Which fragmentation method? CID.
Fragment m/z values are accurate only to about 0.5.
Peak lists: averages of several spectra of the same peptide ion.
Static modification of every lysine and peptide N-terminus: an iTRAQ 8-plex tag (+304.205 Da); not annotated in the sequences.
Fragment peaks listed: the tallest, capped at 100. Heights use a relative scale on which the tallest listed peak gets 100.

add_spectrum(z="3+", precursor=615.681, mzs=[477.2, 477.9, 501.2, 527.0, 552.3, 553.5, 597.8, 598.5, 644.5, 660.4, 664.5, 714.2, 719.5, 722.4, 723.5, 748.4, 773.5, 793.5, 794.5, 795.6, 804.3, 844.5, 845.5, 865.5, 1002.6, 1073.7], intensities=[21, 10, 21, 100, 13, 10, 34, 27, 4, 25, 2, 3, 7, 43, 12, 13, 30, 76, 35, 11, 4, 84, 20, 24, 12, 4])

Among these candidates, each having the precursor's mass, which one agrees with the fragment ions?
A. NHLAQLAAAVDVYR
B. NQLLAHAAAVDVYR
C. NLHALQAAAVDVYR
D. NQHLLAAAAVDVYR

It is B, NQLLAHAAAVDVYR. The number of matched b and y ions is 7 for A, 10 for B, 7 for C and 6 for D.

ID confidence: secure, 99%
Fragment matches: 501.2 -> y9^2+ | 527.0 -> b7^2+ | 552.3 -> y4 | 597.8 -> b9^2+ | 660.4 -> b3 | 714.2 -> y13^2+ | 722.4 -> y6 | 723.5 -> y6 iso1 | 773.5 -> b4 | 793.5 -> y7 | 794.5 -> y7 iso1 | 844.5 -> b5 | 845.5 -> b5 iso1